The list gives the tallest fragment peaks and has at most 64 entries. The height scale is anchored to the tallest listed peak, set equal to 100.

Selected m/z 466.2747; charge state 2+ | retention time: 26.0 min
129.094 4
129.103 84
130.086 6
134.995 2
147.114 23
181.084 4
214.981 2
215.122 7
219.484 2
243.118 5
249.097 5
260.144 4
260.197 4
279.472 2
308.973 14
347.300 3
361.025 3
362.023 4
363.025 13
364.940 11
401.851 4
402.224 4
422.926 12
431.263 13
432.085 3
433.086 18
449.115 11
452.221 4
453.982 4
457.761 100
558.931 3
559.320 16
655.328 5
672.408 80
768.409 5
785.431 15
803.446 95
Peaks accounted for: 147.11 (y1 +K), 260.20 (y2 +L), 431.26 (y4 +GN), 559.32 (y5 +Q), 672.41 (y6 +L), 803.45 (y7 +M), 402.22 (y7++), 260.14 (b2 +KM), 785.43 (b7), 129.10 (y1-H2O), 130.09 (y1-NH3), 243.12 (b2-NH3), 655.33 (b6-NH3), 768.41 (b7-NH3), 457.76 (p-NH3++)
Suggested sequence: KMLQGNLK [99%]
Modified residues: none
Molecular formula: C40H74N12O11S
Share of listed intensity explained: 77%
Cleavages seen: 6 of 7
Protein match: Cysteine dioxygenase type 1 (CDO1, Q16878)
Residues: 96-103
Protein's organism: Homo sapiens
Precursor neutral mass: 930.535 Da

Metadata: The sample material stems from Homo sapiens. MS2 fragmentation method: HCD.